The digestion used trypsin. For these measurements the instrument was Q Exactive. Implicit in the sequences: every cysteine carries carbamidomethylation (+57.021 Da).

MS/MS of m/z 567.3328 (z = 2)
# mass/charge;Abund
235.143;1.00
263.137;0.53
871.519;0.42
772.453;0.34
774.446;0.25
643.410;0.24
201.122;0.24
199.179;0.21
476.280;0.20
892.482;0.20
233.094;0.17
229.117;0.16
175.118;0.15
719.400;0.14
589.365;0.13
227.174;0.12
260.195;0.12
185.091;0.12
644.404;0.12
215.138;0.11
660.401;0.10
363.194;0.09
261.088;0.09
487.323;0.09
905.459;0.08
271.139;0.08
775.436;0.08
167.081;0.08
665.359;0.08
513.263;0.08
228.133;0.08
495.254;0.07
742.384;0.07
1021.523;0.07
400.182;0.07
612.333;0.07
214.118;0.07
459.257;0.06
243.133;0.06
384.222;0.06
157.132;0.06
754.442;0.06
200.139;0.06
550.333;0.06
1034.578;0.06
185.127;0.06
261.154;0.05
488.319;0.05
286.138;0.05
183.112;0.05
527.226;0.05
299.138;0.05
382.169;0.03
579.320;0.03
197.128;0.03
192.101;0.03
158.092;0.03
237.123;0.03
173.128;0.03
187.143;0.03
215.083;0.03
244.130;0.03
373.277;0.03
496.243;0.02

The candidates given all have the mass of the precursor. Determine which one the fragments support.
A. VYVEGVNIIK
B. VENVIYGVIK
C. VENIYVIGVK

(A)
Matched b and y ion counts: 8 for A, 3 for B and 2 for C.

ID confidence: 0.99
Assignments: y2 260.195, y3 373.277, y4 487.323, y6 643.410, y7 772.453, y8 871.519, y9 1034.578, b2 263.137, y7-H2O 754.442, a2 235.143, int(GVN) 271.139, int(VEG) 286.138, int(GVNI) 384.222, int(EGVN) 400.182